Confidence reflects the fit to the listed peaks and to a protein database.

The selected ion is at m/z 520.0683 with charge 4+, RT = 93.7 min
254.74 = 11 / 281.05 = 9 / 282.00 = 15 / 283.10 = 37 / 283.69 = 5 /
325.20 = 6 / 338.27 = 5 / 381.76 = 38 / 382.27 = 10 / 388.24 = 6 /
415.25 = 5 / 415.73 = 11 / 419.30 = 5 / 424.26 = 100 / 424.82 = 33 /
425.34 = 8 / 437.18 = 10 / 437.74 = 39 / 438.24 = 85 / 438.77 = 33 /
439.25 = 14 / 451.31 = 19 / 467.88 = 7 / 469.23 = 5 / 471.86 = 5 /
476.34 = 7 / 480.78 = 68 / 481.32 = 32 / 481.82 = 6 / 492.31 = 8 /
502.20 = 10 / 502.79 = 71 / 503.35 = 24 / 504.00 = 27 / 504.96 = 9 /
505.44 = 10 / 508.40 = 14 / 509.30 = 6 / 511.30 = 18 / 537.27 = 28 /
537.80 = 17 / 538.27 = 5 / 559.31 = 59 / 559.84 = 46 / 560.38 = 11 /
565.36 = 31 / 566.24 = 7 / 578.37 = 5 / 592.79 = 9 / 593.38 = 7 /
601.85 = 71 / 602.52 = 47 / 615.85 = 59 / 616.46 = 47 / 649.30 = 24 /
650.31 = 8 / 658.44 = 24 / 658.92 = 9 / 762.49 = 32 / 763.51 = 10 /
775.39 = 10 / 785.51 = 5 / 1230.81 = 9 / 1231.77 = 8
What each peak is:
451.31	y1
508.40	y2
254.74	y2++
565.36	y3
283.10	y3++
424.26	y6++
480.78	y7++
537.27	y8++
601.85	y9++
658.44	y10++
578.37	b3
649.30	b4
325.20	b4++
762.49	b5
502.79	b7++
559.31	b8++
1230.81	b9
615.85	b9++
785.51	b13++
471.86	y7-H2O++
509.30	y2 M+1
566.24	y3 M+1
650.31	b4 M+1
763.51	b5 M+1
1231.77	b9 M+1
Proposed sequence: [+304.2071]-SSVALLELLPGQGGK[+304.2071] (confident, 99%)
Source protein: BPP domain-containing protein (KY5_6574, A0A291QJ39) | Protein positions: 209-223 | Residues the ladder does not order: S1-V3, P10-Q12

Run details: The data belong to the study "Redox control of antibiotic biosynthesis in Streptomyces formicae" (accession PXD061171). The biological source of the sample is Streptomyces formicae. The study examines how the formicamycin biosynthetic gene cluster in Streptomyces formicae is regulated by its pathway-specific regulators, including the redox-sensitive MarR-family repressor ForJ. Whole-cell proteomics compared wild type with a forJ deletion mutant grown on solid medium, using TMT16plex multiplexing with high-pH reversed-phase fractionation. Recorded for this sample: material: whole-cell biomass; medium: SFM agar; time: 5 days growth. The protease here was trypsin. MS2 spectra: CID, acquired on Orbitrap Eclipse. Fragment masses are of low resolution, good to about 0.5 m/z.